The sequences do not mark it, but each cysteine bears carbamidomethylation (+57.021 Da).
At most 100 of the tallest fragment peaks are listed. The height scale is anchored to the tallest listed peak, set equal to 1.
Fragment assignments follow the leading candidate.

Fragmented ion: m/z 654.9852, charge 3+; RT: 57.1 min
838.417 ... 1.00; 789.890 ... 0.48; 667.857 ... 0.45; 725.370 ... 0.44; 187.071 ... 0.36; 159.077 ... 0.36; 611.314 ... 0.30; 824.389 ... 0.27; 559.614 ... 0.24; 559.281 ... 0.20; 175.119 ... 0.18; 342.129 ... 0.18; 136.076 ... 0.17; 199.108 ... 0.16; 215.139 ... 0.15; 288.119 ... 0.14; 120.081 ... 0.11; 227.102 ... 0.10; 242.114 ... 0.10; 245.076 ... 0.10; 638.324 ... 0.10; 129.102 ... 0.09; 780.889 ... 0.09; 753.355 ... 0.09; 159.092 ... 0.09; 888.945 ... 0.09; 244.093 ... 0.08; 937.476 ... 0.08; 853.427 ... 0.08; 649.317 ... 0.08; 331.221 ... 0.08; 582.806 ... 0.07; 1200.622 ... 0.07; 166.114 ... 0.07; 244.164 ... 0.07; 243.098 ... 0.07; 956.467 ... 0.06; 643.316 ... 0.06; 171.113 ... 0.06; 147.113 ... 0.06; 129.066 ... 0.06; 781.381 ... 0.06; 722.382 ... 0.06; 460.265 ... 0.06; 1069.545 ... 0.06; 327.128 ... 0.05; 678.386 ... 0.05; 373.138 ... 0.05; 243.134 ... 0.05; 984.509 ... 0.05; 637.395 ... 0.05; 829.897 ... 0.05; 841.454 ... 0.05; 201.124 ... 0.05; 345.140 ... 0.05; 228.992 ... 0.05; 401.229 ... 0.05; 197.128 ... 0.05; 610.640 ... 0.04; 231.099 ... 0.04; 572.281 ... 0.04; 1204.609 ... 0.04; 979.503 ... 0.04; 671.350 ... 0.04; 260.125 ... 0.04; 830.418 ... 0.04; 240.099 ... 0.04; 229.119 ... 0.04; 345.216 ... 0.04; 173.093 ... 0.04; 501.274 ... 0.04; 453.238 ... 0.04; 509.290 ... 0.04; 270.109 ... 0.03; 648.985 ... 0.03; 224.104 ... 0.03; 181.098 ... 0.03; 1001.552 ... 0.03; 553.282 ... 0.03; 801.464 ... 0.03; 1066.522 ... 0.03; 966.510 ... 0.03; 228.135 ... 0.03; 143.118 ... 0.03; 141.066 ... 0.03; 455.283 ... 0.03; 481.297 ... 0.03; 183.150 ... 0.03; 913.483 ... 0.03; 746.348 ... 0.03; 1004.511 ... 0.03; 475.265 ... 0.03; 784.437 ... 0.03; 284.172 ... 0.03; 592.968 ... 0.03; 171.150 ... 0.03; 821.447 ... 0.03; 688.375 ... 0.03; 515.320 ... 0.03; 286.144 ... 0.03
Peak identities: y1 +R 175.119, y2 +R 331.221, y2²⁺ 166.114, y3 +E 460.265, y5 +VE 688.375, y6 +L 801.464, y6²⁺ 401.229, y8²⁺ +AE 501.274, y9²⁺ +Y 582.806, y10²⁺ +G 611.314, y11²⁺ +L 667.857, y12²⁺ +D 725.370, y13²⁺ +E 789.890, y14²⁺ +P 838.417, y14³⁺ 559.281, y15²⁺ +T 888.945, y15³⁺ 592.968, b2 +DA 187.071, b3 +T 288.119, y4-NH3 572.281, y5-NH3 671.350, y6-NH3 784.437, y7-NH3 913.483, y8-NH3 984.509, y13-H2O²⁺ 780.889, y13-NH3²⁺ 781.381, y14-NH3²⁺ 829.897, b3-H2O 270.109, a2 159.077, a3 260.125, precursor-H2O³⁺ 648.985, precursor-NH3³⁺ 649.317, internal LG-CO 143.118, internal LG 171.113, internal AT 173.093, internal TP-H2O 181.098, internal TP 199.108, internal DL-CO 201.124, internal EL-CO 215.139, internal PE 227.102, internal DL 229.119, internal EL 243.134, internal ED 245.076, internal PED 342.129, imm Y 136.076, y14³⁺+i 559.614
Suggested sequence: DATPEDLGYAELVEERR (99%)
Modified residues: none
Mass error: +0.4 ppm
Bond coverage: 13 of 16
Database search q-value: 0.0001

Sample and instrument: Sample details: organism: Metallosphaera javensis; material: whole cells; treatment: none (host monoculture). The sample was digested using trypsin. Data were collected with HCD fragmentation on Orbitrap Exploris 480.